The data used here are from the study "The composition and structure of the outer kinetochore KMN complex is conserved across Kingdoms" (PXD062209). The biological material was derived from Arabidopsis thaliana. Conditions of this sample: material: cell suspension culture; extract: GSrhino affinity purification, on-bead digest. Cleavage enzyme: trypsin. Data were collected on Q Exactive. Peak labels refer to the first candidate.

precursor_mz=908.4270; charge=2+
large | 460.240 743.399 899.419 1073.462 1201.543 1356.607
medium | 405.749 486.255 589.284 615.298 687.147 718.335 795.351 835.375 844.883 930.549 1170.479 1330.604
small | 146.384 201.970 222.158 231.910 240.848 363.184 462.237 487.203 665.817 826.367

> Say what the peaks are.
363.184 y3 +SEK
460.240 y4 +P
589.284 y5 +E
718.335 y6 +E
1073.462 y9 +PEE
1201.543 y10 +K
1330.604 y11 +E
486.255 b4
615.298 b5 +E
743.399 b6 +K
1356.607 b11
835.375 b14++ +PSE
826.367 b14-H2O++
899.419 prec-H2O++
487.203 internal VEEE

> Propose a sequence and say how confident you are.
KVEEEKPEEEEPSEK
Conf.: secure, 99%

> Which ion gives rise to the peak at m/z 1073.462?
The peak at m/z 1073.462 is y9: the last 9 residues (PEEEEPSEK), charge 1+.